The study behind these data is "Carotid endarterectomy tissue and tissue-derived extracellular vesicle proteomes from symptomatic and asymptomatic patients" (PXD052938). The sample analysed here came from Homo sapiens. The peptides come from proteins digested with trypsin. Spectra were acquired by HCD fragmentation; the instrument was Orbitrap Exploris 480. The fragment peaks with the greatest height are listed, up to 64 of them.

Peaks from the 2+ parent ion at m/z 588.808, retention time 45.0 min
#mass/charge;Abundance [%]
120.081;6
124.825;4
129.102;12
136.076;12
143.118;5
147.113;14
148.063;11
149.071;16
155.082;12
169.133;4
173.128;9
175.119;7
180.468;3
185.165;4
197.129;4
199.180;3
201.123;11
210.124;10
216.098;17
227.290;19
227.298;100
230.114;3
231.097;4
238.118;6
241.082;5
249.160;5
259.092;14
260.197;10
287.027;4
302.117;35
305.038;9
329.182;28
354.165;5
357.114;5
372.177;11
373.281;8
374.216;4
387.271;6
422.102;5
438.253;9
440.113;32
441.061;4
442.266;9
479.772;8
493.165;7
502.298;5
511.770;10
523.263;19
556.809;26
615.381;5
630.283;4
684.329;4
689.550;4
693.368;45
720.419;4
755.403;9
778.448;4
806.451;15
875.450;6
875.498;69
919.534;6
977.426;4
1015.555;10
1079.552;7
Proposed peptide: PGM[+15.9949]PYLDIVR [99%]
Explained intensity: 30%; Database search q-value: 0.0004; Source protein: Delta-aminolevulinic acid dehydratase (ALAD, P13716); Protein positions: 253-262; Taxon: Homo sapiens
Assignments:
  136.076 Y immonium
  155.082 b2
  175.119 y1
  238.118 b3-CH4SO
  302.117 b3
  387.271 y3
  438.253 y7²⁺
  479.772 y8-CH4SO²⁺
  502.298 y4
  511.770 y8²⁺
  556.809 precursor-CH4SO²⁺
  615.381 y5
  778.448 y6
  875.498 y7
  1015.555 y9-CH4SO
  1079.552 y9